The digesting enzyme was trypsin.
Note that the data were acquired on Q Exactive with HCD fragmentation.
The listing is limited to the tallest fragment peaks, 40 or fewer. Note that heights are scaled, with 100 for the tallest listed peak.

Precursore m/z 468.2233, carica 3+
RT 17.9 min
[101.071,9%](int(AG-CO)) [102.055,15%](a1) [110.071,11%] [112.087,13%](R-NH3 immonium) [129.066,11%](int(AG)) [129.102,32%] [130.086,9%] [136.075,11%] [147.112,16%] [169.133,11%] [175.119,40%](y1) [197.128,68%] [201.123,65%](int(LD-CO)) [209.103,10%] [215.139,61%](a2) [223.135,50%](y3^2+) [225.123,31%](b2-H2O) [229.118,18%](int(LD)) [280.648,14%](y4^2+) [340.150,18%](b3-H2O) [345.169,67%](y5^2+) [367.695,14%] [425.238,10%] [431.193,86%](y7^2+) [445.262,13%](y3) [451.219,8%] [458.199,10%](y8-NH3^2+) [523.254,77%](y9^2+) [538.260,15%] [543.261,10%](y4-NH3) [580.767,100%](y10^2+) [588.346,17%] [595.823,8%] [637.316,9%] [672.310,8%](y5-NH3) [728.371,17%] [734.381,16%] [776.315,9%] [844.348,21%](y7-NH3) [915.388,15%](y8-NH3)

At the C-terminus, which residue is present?
Residue: arginine (R).

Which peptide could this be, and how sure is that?
ELDIAGDEDNRR (99%)

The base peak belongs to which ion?
At m/z 580.767 the ion is y10^2+, which denotes the last 10 residues (DIAGDEDNRR), charge 2+.

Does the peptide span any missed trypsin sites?
1, after R11.

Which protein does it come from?
SH3 domain-binding glutamic acid-rich protein (SH3BGR, P55822), residues 99 to 110.